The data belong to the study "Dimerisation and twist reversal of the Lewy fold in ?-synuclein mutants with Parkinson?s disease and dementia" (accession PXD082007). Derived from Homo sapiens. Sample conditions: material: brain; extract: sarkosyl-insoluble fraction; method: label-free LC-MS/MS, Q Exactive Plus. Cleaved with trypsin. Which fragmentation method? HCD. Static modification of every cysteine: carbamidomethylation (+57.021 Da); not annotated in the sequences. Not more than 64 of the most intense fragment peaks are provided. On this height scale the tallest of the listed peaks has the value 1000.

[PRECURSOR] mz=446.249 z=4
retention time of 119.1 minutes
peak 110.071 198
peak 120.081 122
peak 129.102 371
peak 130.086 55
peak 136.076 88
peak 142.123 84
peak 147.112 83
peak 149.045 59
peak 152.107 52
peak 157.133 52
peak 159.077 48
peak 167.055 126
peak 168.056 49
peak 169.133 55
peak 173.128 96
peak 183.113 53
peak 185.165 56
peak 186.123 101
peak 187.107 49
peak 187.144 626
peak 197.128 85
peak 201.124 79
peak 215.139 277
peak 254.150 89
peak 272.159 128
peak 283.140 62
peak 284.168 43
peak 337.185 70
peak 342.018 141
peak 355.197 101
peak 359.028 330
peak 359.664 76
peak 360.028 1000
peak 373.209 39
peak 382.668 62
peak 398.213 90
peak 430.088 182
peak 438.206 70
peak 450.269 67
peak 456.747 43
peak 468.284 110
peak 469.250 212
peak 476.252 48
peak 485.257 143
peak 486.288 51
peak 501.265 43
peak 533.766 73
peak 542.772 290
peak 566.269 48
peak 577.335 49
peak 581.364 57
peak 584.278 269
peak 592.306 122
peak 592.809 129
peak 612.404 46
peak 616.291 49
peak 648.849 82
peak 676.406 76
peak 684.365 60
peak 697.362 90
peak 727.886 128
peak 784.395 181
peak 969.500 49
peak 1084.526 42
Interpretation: LTLSALVDGKSIN(deam)AGGHK, probability 0.99
Modified residues: deamidation on N13; Share of listed intensity explained: 59%; Cleavages seen: 15 of 17; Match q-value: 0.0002; Protein match: Non-selective voltage-gated ion channel VDAC2 (VDAC2, P45880); Location: 268-285; Measured neutral mass: 1780.967 Da; Residues the ladder does not order: L1-T2
Fragment annotation:
- 110.071: imm(H)
- 129.102: y1-H2O
- 130.086: y1-NH3
- 147.112: y1
- 159.077: int(SA)
- 173.128: int(LS-CO)
- 183.113: int(LS-H2O)
- 186.123: int(GK)
- 187.144: a2
- 197.128: b2-H2O
- 201.124: int(LS)
- 215.139: b2
- 254.150: int(LSA-H2O)
- 272.159: int(LSA)
- 284.168: y2
- 373.209: int(TLSA)
- 398.213: y4
- 456.747: y9^2
- 468.284: b5-H2O
- 469.250: y5
- 476.252: y10-H2O^2
- 485.257: y10^2
- 486.288: b5
- 533.766: y11-H2O^2
- 542.772: y11^2
- 581.364: b6-H2O
- 584.278: y6
- 592.306: y12^2
- 592.809: y12^2 iso1
- 648.849: y13^2
- 684.365: y14^2
- 697.362: y7
- 727.886: y15^2
- 784.395: y8
- 969.500: y10
- 1084.526: y11